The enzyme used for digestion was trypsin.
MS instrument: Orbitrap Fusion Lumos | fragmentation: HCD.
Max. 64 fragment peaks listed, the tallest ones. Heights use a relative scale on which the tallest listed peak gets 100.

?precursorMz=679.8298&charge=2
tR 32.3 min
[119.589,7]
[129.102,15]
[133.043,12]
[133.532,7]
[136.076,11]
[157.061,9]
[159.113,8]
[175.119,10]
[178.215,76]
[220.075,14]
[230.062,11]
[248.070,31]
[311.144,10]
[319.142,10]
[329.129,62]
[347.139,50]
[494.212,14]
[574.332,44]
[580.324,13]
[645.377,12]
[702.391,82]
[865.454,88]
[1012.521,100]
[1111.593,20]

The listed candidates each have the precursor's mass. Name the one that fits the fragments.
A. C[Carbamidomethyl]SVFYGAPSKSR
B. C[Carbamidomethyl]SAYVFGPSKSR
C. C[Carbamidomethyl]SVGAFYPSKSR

A (C[Carbamidomethyl]SVFYGAPSKSR).

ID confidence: 0.99
Assignments:
- y1, 175.119
- y5, 574.332
- y7, 702.391
- y8, 865.454
- y9, 1012.521
- y10, 1111.593
- b2, 248.070
- b3, 347.139
- b4, 494.212
- b2-H2O, 230.062
- b3-H2O, 329.129
- a1, 133.043
- a2, 220.075
- a3, 319.142
- imm(Y), 136.076